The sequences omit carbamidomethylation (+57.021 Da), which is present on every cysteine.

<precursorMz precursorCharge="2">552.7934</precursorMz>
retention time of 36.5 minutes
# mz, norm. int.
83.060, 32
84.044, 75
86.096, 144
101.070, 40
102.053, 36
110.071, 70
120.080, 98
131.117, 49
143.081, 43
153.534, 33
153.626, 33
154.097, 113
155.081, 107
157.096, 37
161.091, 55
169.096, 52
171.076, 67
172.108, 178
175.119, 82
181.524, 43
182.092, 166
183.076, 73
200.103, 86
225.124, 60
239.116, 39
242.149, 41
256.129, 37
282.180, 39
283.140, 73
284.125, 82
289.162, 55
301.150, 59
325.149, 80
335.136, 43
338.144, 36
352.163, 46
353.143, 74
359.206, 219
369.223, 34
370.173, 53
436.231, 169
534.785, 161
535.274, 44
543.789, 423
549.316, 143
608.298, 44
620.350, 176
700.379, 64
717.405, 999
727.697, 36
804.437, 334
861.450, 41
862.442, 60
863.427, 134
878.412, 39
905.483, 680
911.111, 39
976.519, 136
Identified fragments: imm. Q-NH3 = 84.044, imm. L/I = 86.096, a1+ = 101.070, imm. F = 120.080, internal PA = 169.096, a2+ = 172.108, y1+ = 175.119, b2-H2O+ = 182.092, b2-NH3+ = 183.076, b2+ = 200.103, internal SPA = 256.129, internal PAL = 282.180, b3-H2O+ = 283.140, b3-NH3+ = 284.125, y2+ = 289.162, b3+ = 301.150, y6++ = 359.206, b4-H2O+ = 370.173, y3+ = 436.231, prec-H2O++ = 543.789, y4+ = 549.316, y5+ = 620.350, y6-NH3+ = 700.379, y6+ = 717.405, y7+ = 804.437, y8+ = 905.483, y9+ = 976.519
Peptide call: QATSPALFNR, probability 0.99
Molecular formula: C48H77N15O15 | Precursor error: -0.1 ppm | Intensity explained: 73% | Backbone bonds with an ion: 9 of 9 | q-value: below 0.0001 | Protein: Dynein heavy chain, cytoplasmic (TGME49_294550, S8FCG7) | Observed mass: 1103.572 Da | Stretches of unproven order: none

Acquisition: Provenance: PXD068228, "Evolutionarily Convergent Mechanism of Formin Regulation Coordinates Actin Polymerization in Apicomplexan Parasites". The sample is from Toxoplasma gondii ME49. Proteins were digested with trypsin. Acquired on Orbitrap Eclipse.